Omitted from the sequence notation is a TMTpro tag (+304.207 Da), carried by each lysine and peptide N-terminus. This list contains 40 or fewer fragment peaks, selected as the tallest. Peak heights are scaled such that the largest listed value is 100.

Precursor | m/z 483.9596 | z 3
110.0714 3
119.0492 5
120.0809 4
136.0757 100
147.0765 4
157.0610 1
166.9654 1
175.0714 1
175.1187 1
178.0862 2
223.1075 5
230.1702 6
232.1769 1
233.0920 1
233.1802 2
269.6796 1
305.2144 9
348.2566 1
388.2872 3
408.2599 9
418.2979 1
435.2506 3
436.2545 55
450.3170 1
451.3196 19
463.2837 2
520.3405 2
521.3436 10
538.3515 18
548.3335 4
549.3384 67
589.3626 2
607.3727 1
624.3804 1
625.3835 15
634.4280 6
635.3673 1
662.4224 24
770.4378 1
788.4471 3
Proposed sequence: MLIYSSK (favoured, 65%) or MLLYSSK (outside chance, 30%)
Mass alone cannot separate the I and L versions.
Measured neutral mass: 1448.857 Da
Fragment annotation under the best match: 451.32 -> y(1); 538.35 -> y(2); 269.68 -> y(2)^2; 625.38 -> y(3); 788.45 -> y(4); 436.25 -> b(1); 549.34 -> b(2); 662.42 -> b(3); 520.34 -> y(2)-H2O; 607.37 -> y(3)-H2O; 770.44 -> y(4)-H2O; 408.26 -> a(1); 521.34 -> a(2); 634.43 -> a(3); 147.08 -> int. SS-CO; 157.06 -> int. SS-H2O; 175.07 -> int. SS; 136.08 -> Y immonium; 305.21 -> whole tag

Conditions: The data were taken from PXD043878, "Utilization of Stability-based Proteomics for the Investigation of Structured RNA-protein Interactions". The biological material was derived from Homo sapiens. Digested with trypsin. Spectra were recorded on Orbitrap Exploris 480 using HCD fragmentation.